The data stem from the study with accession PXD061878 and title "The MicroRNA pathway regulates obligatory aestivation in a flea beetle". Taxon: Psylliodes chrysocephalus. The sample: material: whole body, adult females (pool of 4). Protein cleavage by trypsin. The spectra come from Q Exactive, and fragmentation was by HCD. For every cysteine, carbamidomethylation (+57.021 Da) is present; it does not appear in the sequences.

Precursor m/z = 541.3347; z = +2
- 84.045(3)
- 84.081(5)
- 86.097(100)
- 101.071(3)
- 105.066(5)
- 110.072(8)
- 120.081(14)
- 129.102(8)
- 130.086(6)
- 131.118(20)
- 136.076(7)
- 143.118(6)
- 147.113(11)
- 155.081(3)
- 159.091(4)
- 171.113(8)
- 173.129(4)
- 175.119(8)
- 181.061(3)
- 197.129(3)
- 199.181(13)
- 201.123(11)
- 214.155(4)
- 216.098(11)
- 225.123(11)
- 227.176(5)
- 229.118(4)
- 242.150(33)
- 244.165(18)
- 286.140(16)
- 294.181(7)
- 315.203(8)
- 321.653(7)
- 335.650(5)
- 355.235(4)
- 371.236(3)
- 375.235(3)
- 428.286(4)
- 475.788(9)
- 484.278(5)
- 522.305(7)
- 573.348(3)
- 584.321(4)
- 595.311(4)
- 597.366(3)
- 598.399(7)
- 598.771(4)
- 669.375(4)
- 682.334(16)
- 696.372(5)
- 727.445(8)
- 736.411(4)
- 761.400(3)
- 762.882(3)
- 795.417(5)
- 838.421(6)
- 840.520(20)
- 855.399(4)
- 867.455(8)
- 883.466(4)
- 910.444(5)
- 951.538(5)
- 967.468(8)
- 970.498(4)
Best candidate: LQLEGILAPK (prob. 99%)
Mods: none | Theoretical neutral mass: 1080.6543 Da | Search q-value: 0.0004 | Protein: Inner dynein arm light chain, axonemal (PSYICH_LOCUS10279, A0A9P0CX35) | Organism: Psylliodes chrysocephalus | Observed mass: 1080.655 Da | Residues whose order the peaks leave open: L1-Q2, G5-I6
Fragment assignments:
147.113  y1
244.165  y2
315.203  y3
428.286  y4
598.399  y6
727.445  y7
840.520  y8
242.150  b2
355.235  b3
484.278  b4
129.102  y1-H2O
130.086  y1-NH3
475.788  y9-H2O²⁺
225.123  b2-NH3
214.155  a2
143.118  int(GI-CO)
171.113  int(GI)
199.181  int(IL-CO)
227.176  int(IL)
84.045  immonium E-H2O
84.081  immonium K-NH3
86.097  immonium L/I
101.071  immonium Q